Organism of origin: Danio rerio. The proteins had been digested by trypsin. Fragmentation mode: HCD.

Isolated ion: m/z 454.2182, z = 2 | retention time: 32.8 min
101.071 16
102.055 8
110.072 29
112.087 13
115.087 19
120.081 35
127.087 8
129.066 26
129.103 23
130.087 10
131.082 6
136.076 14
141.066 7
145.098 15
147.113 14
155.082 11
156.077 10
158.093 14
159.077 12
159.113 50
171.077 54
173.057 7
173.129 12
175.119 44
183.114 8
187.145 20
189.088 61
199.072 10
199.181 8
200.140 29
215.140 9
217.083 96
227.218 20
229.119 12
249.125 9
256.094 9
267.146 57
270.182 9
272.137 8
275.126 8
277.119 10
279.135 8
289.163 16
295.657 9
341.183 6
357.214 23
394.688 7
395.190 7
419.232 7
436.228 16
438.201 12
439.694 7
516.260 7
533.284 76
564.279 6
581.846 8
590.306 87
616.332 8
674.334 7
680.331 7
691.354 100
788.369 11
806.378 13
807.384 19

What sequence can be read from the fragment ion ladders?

The precursor at m/z 454.2182, charge 2+, has a neutral mass of 906.422 Da.

y series, reading in from the C-terminus, initial value water plus a proton (19.018):
y1 175.119: +156.101 = R
y2 289.163: +114.044 = N
y3 436.228: +147.065 = F
y4 533.284: +97.056 = P
y5 590.306: +57.022 = G
y6 691.354: +101.048 = T
y7 806.378: +115.024 = D
Last y ion to MH+: 101.05 = T

Answer: the peptide is TDTGPFNR, with calculated mass 906.420 Da.

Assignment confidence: 99%
Ion assignments: 175.119: y1, 289.163: y2, 436.228: y3, 533.284: y4, 267.146: y4++, 590.306: y5, 295.657: y5++, 691.354: y6, 806.378: y7, 217.083: b2, 158.093: y1-NH3, 272.137: y2-NH3, 516.260: y4-NH3, 788.369: y7-H2O, 394.688: y7-H2O++, 199.072: b2-H2O, 189.088: a2, 127.087: int(GP-CO), 131.082: int(TG-CO), 141.066: int(TG-H2O), 155.082: int(GP), 159.077: int(TG), 112.087: imm. R-NH3, 120.081: imm. F